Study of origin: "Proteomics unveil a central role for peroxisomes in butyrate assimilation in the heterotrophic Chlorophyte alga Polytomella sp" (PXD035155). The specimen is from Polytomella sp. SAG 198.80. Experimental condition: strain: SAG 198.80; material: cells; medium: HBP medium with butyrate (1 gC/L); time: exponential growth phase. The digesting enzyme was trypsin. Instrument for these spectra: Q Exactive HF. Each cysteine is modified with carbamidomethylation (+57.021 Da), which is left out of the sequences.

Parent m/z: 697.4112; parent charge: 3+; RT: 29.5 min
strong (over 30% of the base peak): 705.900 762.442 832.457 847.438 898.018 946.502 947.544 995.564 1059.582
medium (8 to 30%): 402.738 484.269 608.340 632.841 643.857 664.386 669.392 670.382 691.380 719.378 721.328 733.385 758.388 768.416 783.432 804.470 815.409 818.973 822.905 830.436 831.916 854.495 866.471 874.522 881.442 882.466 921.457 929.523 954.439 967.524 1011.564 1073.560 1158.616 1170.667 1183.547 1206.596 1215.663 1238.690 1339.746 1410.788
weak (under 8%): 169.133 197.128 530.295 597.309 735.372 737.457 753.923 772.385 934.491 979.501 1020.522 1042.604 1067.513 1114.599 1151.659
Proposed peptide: VPVSALLATGAVHHHLVQLK - very strong
PTMs: none
Monoisotopic mass: 2089.2160 Da
Explained intensity: 37%
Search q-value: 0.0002
Ion assignments:
169.133,a2
197.128,b2
664.386,y19³⁺
670.382,y12²⁺
705.900,y13²⁺
737.457,y6
753.923,y14-NH3²⁺
762.442,y14²⁺
818.973,y15²⁺
854.495,y16²⁺
874.522,y7
898.018,y17²⁺
947.544,y18²⁺
1011.564,y8
1238.690,y11
1339.746,y12
1410.788,y13